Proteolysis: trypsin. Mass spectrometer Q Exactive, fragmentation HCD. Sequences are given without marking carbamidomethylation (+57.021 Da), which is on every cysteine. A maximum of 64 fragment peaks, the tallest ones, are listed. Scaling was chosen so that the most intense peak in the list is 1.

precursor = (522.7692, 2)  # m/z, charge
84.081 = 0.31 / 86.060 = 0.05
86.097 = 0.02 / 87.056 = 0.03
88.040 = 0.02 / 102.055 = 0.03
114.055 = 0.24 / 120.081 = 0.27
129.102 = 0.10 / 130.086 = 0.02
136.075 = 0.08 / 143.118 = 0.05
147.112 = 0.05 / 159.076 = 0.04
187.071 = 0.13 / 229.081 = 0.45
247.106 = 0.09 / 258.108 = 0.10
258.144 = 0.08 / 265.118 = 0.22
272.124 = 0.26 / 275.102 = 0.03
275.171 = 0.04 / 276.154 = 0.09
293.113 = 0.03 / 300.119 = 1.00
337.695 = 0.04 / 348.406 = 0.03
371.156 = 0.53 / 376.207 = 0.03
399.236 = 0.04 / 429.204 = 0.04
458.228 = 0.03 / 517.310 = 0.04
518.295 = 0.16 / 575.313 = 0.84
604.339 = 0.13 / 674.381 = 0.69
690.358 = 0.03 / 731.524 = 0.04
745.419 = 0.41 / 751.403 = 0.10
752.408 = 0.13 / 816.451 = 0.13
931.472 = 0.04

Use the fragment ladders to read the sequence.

The precursor sits at m/z 522.7692 with charge 2+, so the neutral mass is 1043.524 Da.

From a start of water plus a proton (19.018), the y ions read from the C-terminal end:
y1 147.112: +128.094 = K
y2 276.154: +129.042 = E
y 518.295: +242.141 = a gap that fits E + L/I, or K + N (order open)
y 575.313: +57.018 = G
y 674.381: +99.068 = V
y 745.419: +71.038 = A
y 816.451: +71.032 = A
y 931.472: +115.021 = D
From the end of the y ladder to the whole peptide (MH+): 113.06 = A with the terminal +42.01

The b-ion series, read from the N-terminus, with a start of 1.007 (one proton):
b1 114.055: +113.048 = A with the terminal +42.01
b2 229.081: +115.026 = D
b3 300.119: +71.038 = A
b4 371.156: +71.037 = A

Result: [Acetyl]-ADAAVG[242.141 Da]EK, incomplete where a mass is shown.

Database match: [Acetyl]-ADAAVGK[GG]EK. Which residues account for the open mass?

K[GG] weighs 242.138, for the gap of 242.141.
Total: 1043.525 Da calculated, 1043.524 Da from the precursor.

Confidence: 99%
Peak labels: 84.081 -> imm(K-NH3), 86.060 -> a1, 88.040 -> imm(D), 102.055 -> imm(E), 114.055 -> b1, 129.102 -> y1-H2O, 130.086 -> y1-NH3, 147.112 -> y1, 159.076 -> internal-DA-CO, 187.071 -> internal-DA, 229.081 -> b2, 258.108 -> internal-DAA, 258.144 -> y2-H2O, 272.124 -> a3, 276.154 -> y2, 300.119 -> b3, 337.695 -> y5++, 371.156 -> b4, 399.236 -> internal-VGK[GG], 518.295 -> y3, 575.313 -> y4, 674.381 -> y5, 745.419 -> y6, 816.451 -> y7, 931.472 -> y8